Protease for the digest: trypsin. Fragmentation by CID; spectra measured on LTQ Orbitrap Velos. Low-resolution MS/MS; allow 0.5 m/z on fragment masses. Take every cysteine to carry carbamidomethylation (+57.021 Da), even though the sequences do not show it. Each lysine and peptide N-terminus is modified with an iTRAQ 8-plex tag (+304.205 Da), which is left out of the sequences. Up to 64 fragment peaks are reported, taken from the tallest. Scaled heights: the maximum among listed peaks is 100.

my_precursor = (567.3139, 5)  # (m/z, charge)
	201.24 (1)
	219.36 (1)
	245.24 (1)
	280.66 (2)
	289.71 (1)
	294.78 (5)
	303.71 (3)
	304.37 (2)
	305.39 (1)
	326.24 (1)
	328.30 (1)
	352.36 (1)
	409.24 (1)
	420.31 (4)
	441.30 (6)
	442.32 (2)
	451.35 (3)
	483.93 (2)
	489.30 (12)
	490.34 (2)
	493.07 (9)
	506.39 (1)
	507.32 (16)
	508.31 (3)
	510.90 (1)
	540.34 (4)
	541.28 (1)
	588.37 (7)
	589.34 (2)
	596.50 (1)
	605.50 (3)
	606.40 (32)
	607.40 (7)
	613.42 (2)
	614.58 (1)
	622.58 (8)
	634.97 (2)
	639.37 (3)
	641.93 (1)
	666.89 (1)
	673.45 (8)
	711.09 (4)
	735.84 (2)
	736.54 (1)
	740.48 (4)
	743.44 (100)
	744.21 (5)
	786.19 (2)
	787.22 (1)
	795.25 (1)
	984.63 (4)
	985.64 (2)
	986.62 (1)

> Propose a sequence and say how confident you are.
1. DSVPLDDQEKLPFTVVHER | 99%

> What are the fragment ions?
y16³⁺ = 743.44, b3 = 606.40, b2 = 507.32, b2-H2O = 489.30, y8²⁺ = 493.07, b3-H2O = 588.37, b3 iso1 = 607.40, y3 = 441.30, y4 = 540.34, y8 = 984.63, b1 = 420.31, y15³⁺ = 711.09, y6 = 740.48, b2 iso1 = 508.31, b3²⁺ = 303.71, y5 = 639.37, y8 iso1 = 985.64, y3 iso1 = 442.32, b2-H2O iso1 = 490.34, b3-H2O iso1 = 589.34, y4 iso1 = 541.28

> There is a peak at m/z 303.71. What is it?
The peak at m/z 303.71 comes from b3²⁺, that is, the first 3 residues (DSV), charge 2+.

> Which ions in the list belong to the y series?
y3, y4, y5, y6, y8, y15 and y16.